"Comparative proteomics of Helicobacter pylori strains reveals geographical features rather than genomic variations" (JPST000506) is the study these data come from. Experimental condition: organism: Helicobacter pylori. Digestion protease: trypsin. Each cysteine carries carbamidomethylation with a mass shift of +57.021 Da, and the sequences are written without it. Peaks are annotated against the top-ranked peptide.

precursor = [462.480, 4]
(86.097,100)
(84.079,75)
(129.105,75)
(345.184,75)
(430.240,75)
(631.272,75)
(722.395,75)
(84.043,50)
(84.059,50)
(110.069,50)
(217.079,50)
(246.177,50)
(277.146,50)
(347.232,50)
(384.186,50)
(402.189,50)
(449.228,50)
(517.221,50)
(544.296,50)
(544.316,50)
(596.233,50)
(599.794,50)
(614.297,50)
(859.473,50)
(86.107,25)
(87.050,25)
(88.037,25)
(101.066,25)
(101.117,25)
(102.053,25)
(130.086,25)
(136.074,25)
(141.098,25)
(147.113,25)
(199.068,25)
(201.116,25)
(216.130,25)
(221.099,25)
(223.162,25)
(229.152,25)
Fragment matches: immonium L/I 86.097; y1-H2O+ 129.105; y1-NH3+ 130.086; y1+ 147.113; y2-NH3+ 229.152; b3+ 345.184; y3+ 347.232; b4-H2O+ 384.186; y7++ 430.240; b5+ 517.221; y9++ 544.296; b6+ 631.272; y7+ 859.473
What it could be:
* KSEGDNEDLHFLDTVK (confident)
Modifications: none; Theoretical neutral mass: 1845.8745 Da; Backbone bonds with an ion: 7 of 15; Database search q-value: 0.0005; Species: Helicobacter pylori; Precursor neutral mass: 1845.891 Da; Order not shown by the fragments: K1-E3, G4-D5, D8-L9, H10-D13, T14-V15